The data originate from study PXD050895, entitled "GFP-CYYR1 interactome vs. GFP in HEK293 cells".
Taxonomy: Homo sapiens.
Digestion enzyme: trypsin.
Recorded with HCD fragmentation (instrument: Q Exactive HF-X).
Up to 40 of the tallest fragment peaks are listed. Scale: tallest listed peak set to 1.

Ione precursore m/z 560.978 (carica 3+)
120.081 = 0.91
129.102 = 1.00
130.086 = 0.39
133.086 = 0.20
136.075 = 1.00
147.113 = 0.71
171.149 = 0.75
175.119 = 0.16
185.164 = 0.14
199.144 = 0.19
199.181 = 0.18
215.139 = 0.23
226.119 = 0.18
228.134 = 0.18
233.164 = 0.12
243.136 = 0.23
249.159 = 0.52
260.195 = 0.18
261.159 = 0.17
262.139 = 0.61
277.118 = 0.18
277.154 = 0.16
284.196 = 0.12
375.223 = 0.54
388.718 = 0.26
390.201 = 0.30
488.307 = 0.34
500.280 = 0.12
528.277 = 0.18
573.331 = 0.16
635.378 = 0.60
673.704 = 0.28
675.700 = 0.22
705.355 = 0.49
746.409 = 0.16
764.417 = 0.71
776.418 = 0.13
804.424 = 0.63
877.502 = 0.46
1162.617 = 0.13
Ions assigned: 120.081: immonium F, 129.102: y1-H2O, 130.086: y1-NH3, 136.075: immonium Y, 147.113: y1, 215.139: internal IE-CO, 233.164: internal FL-CO, 243.136: internal IE, 249.159: a2, 261.159: internal FL, 262.139: y2, 277.118: internal EF, 277.154: b2, 284.196: internal AVI, 375.223: y3, 390.201: internal IEF, 488.307: y4, 635.378: y5, 705.355: b6, 746.409: y6-H2O, 764.417: y6, 804.424: b7, 877.502: y7
Ranking:
* LYNKDAVIEFLLDK | confident
Elemental formula: C79H125N17O23 | Calculated monoisotopic mass: 1679.9134 Da | Share of listed intensity explained: 74%